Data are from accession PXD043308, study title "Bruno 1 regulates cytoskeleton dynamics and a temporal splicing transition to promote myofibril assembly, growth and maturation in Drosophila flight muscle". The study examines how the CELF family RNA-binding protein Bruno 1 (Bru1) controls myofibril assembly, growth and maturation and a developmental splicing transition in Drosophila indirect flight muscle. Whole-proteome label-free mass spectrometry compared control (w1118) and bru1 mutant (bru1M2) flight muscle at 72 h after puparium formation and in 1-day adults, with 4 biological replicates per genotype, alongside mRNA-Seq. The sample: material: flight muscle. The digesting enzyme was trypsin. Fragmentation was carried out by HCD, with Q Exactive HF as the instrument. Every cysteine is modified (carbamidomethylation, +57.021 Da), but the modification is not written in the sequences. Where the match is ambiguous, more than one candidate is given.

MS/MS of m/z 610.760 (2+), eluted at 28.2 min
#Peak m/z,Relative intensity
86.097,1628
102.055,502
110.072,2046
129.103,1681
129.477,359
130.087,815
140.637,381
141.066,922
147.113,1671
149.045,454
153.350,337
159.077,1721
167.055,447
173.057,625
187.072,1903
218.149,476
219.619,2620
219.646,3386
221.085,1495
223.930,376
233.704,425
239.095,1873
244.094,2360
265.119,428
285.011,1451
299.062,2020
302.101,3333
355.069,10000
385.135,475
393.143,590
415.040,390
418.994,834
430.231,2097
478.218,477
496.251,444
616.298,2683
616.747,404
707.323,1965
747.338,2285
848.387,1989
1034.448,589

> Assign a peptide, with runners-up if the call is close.
ADDATMGEGPEK, probability 99%

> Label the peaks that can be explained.
Imm-E (102.055), y1-H2O (129.103), y1-NH3 (130.087), y1 (147.113), a2 (159.077), b2 (187.072), int. GEG (244.094), b3 (302.101), y4 (430.231), y6 (616.298), y7 (747.338), y8 (848.387), y10 (1034.448)

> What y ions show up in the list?
y1, y4, y6, y7, y8 and y10.

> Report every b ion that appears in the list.
b2 and b3.

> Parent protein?
Protein ROP (Rop, Q07327), residues 225 to 236.

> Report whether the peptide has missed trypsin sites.
No missed cleavages.